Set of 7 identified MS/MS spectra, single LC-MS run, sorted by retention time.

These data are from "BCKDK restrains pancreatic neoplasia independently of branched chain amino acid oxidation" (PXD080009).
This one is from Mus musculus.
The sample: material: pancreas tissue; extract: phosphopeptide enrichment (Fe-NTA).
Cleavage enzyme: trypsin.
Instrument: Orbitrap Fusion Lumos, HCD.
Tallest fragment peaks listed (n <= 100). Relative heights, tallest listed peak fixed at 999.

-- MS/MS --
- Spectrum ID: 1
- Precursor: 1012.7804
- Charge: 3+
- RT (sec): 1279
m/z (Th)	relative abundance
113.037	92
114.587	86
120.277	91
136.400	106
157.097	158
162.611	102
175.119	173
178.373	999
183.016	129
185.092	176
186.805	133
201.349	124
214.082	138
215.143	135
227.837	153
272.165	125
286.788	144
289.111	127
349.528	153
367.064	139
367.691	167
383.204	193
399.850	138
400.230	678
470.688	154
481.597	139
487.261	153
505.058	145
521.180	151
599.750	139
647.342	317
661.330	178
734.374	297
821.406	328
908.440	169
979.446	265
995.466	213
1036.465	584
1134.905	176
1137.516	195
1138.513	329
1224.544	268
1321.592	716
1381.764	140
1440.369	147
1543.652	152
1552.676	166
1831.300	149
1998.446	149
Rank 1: [TMTpro]-GGGGNSSSSGSGSGSGSGSPSTGSSGSSSSPGAR
Estimated confidence: probable
Intensity explained: 51%; Protein match: Aspartyl/asparaginyl beta-hydroxylase (Asph, Q8BSY0)
Assignments: 157.097 internal SP-CO; 175.119 y1; 185.092 internal SP; 289.111 internal NSS; 383.204 y4-NH3; 400.230 y4; 487.261 y5; 647.342 b5; 661.330 y7; 734.374 b6; 821.406 b7; 908.440 b8; 979.446 y11; 995.466 b9; 1036.465 y12; 1137.516 y13; 1224.544 y14; 1321.592 y15; 1552.676 y18

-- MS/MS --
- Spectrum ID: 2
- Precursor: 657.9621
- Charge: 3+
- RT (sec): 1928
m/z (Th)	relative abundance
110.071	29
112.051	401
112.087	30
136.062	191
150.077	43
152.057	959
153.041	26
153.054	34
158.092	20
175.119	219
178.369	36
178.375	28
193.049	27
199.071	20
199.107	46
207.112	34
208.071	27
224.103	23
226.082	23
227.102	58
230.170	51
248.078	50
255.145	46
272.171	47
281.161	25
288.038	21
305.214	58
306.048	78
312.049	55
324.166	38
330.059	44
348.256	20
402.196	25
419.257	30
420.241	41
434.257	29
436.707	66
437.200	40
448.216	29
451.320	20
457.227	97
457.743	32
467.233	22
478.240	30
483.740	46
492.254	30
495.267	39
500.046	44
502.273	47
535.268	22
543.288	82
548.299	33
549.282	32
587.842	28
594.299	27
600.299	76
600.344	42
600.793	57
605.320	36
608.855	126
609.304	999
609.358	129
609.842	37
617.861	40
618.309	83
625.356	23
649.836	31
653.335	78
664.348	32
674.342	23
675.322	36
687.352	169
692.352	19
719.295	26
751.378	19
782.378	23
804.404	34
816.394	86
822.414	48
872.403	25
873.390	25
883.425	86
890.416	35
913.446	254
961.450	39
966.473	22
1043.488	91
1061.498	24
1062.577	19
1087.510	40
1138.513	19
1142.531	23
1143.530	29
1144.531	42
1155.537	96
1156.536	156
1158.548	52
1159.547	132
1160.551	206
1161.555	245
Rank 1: [TMTpro]-NEGSES[Phospho]APEGQAQQR
Estimated confidence: probable
Runners-up: [TMTpro]-NEGS[Phospho]ESAPEGQAQQR (outside chance)
The fragments leave the site open.
Intensity explained: 17%; Protein match: Y-box-binding protein 1 (Ybx1, P62960)
Assignments (best match): 112.087 immonium R-NH3; 158.092 y1-NH3; 175.119 y1; 305.214 whole tag; 419.257 b1; 457.227 y8^2+; 483.740 y9-H2O^2+; 502.273 y4; 548.299 b2; 605.320 b3; 674.342 b4-H2O; 675.322 b4-NH3; 687.352 y6; 692.352 b4; 816.394 y7; 890.416 b6-H3PO4; 913.446 y8; 961.450 b7-H3PO4; 966.473 y9-H2O

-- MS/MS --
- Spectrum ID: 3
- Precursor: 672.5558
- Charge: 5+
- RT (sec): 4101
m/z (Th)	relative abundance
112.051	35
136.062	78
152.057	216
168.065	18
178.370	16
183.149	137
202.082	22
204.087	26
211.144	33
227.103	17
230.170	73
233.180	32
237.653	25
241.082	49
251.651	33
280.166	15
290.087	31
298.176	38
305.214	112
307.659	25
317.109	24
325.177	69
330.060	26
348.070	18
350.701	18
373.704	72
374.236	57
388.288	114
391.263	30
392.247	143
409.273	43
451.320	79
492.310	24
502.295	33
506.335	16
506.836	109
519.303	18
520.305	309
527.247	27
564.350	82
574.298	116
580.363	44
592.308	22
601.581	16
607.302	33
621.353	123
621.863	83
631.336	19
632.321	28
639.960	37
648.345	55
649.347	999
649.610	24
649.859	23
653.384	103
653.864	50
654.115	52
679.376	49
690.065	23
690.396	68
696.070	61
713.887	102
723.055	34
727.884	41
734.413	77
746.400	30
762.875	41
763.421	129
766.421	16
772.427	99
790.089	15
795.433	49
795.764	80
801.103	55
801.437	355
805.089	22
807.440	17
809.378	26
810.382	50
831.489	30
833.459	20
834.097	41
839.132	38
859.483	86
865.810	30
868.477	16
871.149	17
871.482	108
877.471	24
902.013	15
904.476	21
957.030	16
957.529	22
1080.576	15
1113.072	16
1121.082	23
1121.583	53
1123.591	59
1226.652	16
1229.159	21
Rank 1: [TMTpro]-SQEPISNDQK[TMTpro]VS[Phospho]DDDK[TMTpro]EK[TMTpro]
Estimated confidence: secure
Intensity explained: 48%; Protein match: Protein LYRIC (Mtdh, Q80WJ7)
Assignments: 183.149 internal PI-CO; 202.082 internal SN; 211.144 internal PI; 227.103 internal EP; 280.166 internal PIS-H2O; 298.176 internal PIS; 305.214 whole tag; 317.109 internal SND; 392.247 b1; 451.320 y1; 492.310 a2; 502.295 b2-H2O; 506.836 y3^2+; 520.305 b2; 527.247 internal PISND; 564.350 y4^2+; 580.363 y2; 621.353 a3; 621.863 y5^2+; 631.336 b3-H2O; 632.321 b3-NH3; 649.347 b3; 679.376 y6^2+; 713.887 y7-H3PO4^2+; 746.400 b4; 762.875 y7^2+; 763.421 y8-H3PO4^2+; 805.089 y12^3+; 831.489 a5; 834.097 y13^3+; 859.483 b5; 868.477 b10^2+

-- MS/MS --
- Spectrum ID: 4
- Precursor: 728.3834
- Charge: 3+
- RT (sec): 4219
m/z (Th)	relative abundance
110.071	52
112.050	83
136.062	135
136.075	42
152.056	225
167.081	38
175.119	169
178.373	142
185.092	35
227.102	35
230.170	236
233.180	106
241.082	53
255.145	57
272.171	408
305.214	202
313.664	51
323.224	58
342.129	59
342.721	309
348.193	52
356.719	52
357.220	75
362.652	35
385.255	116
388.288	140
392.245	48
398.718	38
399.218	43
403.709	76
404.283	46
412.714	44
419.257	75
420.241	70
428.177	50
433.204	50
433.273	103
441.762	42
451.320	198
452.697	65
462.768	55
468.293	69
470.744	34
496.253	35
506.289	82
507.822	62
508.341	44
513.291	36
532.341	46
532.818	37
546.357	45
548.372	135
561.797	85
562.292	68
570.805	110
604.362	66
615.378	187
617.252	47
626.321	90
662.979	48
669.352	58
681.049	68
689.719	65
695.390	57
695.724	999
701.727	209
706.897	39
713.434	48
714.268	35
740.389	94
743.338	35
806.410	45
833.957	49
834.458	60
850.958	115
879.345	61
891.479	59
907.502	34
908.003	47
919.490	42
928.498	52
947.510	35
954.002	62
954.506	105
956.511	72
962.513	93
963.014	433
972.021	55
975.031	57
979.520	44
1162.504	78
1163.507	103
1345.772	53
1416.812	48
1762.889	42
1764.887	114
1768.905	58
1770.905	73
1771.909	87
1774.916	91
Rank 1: [TMTpro]-NSYATTENK[TMTpro]T[Phospho]LPR
Estimated confidence: secure
Intensity explained: 32%; Protein match: BAR/IMD domain-containing adapter protein 2 (Baiap2, Q8BKX1)
Assignments: 136.075 immonium Y; 175.119 y1; 255.145 y2-NH3; 272.171 y2; 305.214 whole tag; 385.255 y3; 419.257 b1; 468.293 y4-H3PO4; 506.289 b2; 507.822 y6-H3PO4^2+; 669.352 b3; 695.724 p-H3PO4^3+; 740.389 b4; 833.957 y12-H3PO4^2+; 834.458 y12-H3PO4^2+ isotope; 850.958 b10-H3PO4^2+; 907.502 b11-H3PO4^2+; 908.003 b11-H3PO4^2+ isotope; 1345.772 y9-H3PO4; 1416.812 y10-H3PO4; 1764.887 y12

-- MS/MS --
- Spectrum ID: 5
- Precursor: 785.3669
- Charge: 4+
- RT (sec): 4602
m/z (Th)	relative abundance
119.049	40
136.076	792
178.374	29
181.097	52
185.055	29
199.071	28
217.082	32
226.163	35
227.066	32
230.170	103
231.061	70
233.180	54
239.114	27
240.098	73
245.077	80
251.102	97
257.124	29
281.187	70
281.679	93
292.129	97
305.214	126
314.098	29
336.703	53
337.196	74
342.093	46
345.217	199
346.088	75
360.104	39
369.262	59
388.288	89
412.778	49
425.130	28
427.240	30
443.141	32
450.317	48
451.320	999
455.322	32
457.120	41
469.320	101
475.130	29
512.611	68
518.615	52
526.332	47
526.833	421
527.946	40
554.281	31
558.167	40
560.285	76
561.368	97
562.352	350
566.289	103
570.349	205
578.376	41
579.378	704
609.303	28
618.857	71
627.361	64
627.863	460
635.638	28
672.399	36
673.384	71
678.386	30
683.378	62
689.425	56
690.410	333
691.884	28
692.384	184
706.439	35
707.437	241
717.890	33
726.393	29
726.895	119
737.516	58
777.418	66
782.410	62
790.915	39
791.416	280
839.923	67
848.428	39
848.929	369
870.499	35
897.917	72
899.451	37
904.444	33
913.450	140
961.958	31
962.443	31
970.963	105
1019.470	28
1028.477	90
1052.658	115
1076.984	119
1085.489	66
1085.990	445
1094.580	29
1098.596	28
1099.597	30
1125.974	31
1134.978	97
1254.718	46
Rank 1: [TMTpro]-K[TMTpro]SLDSDES[Phospho]EDEDDDYQQK[TMTpro]
Estimated confidence: secure
Intensity explained: 74%; Protein match: 28 kDa heat- and acid-stable phosphoprotein (Pdap1, Q3UHX2)
Assignments: 136.076 immonium Y; 217.082 internal DE-CO; 226.163 y1^2+; 227.066 internal DE-H2O; 231.061 internal DD; 245.077 internal DE; 257.124 internal QQ; 281.679 y2-NH3^2+; 292.129 internal YQ; 305.214 whole tag; 342.093 internal DED-H2O; 346.088 internal DDD; 360.104 internal DED; 369.262 b1^2+; 412.778 b2^2+; 427.240 y4-NH3^2+; 451.320 y1; 469.320 b3^2+; 475.130 internal DEDD; 526.833 b4^2+; 561.368 y2-H2O; 562.352 y2-NH3; 570.349 b5^2+; 579.378 y2; 618.857 b6-H2O^2+; 627.863 b6^2+; 683.378 b7-H2O^2+; 689.425 y3-H2O; 690.410 y3-NH3; 692.384 b7^2+; 707.437 y3; 726.895 b8-H3PO4^2+; 737.516 b1; 791.416 b9-H3PO4^2+; 848.929 b10-H3PO4^2+; 870.499 y4; 897.917 b10^2+; 913.450 b11-H3PO4^2+; 962.443 b11^2+; 970.963 b12-H3PO4^2+; 1028.477 b13-H3PO4^2+; 1052.658 b4; 1085.990 b14-H3PO4^2+; 1125.974 b14-H2O^2+; 1134.978 b14^2+; 1254.718 b6

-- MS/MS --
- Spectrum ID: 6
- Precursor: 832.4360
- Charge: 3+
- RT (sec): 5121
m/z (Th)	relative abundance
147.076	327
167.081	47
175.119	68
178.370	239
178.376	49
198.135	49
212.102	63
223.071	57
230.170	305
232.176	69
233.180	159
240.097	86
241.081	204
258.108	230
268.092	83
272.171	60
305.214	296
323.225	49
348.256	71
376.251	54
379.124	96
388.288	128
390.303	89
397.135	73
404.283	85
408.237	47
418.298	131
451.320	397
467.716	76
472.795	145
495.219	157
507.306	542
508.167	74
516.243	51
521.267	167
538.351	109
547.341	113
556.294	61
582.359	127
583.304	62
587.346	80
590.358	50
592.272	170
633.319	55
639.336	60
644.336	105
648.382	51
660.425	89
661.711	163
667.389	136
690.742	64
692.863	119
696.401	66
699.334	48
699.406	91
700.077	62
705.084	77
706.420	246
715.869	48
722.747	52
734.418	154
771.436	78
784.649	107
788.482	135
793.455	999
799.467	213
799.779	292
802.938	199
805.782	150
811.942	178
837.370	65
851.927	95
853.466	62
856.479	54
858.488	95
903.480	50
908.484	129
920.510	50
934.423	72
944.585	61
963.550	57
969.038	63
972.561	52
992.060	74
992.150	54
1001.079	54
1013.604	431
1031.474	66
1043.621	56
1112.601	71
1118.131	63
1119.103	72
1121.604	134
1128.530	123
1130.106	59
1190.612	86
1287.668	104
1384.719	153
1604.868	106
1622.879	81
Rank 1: [TMTpro]-IELQRS[Phospho]PPPNADPNMK[TMTpro]
Estimated confidence: secure
Intensity explained: 44%; Protein match: Far upstream element-binding protein 1 (Fubp1, Q91WJ8)
Assignments: 305.214 whole tag; 390.303 a1; 418.298 b1; 451.320 y1; 472.795 b5^2+; 495.219 internal PPNAD; 507.306 b6-H3PO4^2+; 547.341 b2; 556.294 b6^2+; 582.359 y2; 592.272 internal PPPNAD; 644.336 y9^2+; 660.425 b3; 692.863 y10^2+; 696.401 y3; 788.482 b4; 793.455 y4; 799.779 p-H3PO4^3+; 802.938 b12-H3PO4^2+; 851.927 b12^2+; 908.484 y5; 944.585 b5; 1013.604 b6-H3PO4; 1190.612 y8; 1287.668 y9; 1384.719 y10; 1604.868 b12-H3PO4

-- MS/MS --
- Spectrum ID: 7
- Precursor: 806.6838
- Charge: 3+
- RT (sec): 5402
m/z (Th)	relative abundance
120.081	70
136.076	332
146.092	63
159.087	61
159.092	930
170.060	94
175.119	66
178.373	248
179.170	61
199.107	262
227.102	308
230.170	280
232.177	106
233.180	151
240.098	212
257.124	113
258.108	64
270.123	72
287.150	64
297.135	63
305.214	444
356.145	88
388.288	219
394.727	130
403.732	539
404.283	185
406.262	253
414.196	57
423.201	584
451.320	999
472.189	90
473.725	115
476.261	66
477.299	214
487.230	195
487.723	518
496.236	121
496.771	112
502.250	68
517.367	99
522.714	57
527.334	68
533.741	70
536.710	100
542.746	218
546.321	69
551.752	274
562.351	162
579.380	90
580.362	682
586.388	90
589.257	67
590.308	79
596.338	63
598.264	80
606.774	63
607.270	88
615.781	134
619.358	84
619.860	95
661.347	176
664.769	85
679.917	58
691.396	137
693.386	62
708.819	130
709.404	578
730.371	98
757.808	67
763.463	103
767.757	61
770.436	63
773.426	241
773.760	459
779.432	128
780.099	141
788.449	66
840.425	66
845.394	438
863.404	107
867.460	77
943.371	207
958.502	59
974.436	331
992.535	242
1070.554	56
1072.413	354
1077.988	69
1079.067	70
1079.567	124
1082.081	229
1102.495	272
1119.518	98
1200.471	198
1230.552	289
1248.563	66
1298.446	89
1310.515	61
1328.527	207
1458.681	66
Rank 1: [TMTpro]-TAS[Phospho]DS[Phospho]DEQQWPEEK[TMTpro]
Estimated confidence: secure
Intensity explained: 39%; Protein match: Sister chromatid cohesion protein PDS5 homolog B (Pds5b, Q4VA53)
Assignments: 159.092 immonium W; 305.214 whole tag; 356.145 internal PEE; 394.727 y4-H2O^2+; 403.732 y4^2+; 406.262 b1; 451.320 y1; 477.299 b2; 496.771 y5^2+; 546.321 b3-H3PO4; 562.351 y2-H2O; 580.362 y2; 661.347 b4-H3PO4; 691.396 y3-H2O; 709.404 y3; 788.449 y4-H2O; 943.371 b6-H3PO4; 992.535 y5; 1072.413 b7-H3PO4; 1200.471 b8-H3PO4; 1298.446 b8; 1328.527 b9-H3PO4